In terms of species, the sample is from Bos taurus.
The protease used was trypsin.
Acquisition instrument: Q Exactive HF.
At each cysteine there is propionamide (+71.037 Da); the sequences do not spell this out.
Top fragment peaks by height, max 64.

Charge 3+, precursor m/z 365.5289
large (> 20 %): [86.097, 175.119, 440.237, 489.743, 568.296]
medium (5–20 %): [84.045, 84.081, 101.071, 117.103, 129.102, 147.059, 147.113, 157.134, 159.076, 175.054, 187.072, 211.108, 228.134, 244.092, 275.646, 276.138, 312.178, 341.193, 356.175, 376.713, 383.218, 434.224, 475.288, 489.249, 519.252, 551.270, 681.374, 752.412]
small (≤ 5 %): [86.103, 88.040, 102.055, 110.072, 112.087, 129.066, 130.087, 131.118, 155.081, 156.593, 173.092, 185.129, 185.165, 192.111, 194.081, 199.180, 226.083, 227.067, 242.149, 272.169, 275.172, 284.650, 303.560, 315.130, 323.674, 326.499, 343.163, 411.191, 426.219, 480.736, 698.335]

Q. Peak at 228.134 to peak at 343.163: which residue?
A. Measured gap 115.029 versus residue mass 115.027: a match to aspartate (D).

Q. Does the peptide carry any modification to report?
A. Nope.

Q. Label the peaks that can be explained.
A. y1 175.119; y2 312.178; y2++ 156.593; y3 440.237; y4 568.296; y4++ 284.650; y5 681.374; y5++ 341.193; y6 752.412; y6++ 376.713; y7++ 434.224; b2 228.134; b3 343.163; y4-NH3 551.270; y4-NH3++ 276.138; y8-H2O++ 489.249; y8-NH3++ 489.743; b2-NH3 211.108; int(AI-CO) 157.134; int(DA-CO) 159.076; int(AI) 185.129; int(DA) 187.072; int(IQ) 242.149; int(QD) 244.092; int(QDA) 315.130; imm Q-NH3 84.045; imm L/I 86.097; imm D 88.040; imm Q 101.071; imm H 110.072; imm R-NH3 112.087

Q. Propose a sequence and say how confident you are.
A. VQDAIQQHR (firm, 99%)

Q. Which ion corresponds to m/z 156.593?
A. m/z 156.593 is y2++: the last 2 residues (HR), charge 2+.

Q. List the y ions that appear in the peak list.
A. y1, y2, y3, y4, y5, y6 and y7.